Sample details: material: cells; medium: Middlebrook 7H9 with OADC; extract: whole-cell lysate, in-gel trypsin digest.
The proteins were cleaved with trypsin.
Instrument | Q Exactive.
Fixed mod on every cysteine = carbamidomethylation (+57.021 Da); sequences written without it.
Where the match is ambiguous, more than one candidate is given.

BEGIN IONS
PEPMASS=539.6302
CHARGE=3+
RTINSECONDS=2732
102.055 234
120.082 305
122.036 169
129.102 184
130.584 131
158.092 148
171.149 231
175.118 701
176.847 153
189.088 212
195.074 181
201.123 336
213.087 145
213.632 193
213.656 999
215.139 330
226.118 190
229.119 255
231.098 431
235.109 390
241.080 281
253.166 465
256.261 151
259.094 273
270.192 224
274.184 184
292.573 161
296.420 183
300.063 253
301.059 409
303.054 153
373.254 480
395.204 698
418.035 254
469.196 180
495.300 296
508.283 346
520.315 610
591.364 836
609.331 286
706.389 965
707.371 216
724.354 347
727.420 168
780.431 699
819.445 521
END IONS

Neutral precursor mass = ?
1615.869 Da, the result of (m/z minus 1.00728) times 3.

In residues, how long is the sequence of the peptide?
Its length is 14 residues.

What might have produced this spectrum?
LRPQLGDLDTIGYR (0.99)

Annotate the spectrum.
{"158.092": "y1-17", "175.118": "y1", "253.166": "b2-17", "270.192": "b2", "395.204": "y3", "495.300": "b4", "508.283": "y4", "591.364": "b5-17", "609.331": "y5", "724.354": "y6", "780.431": "b7"}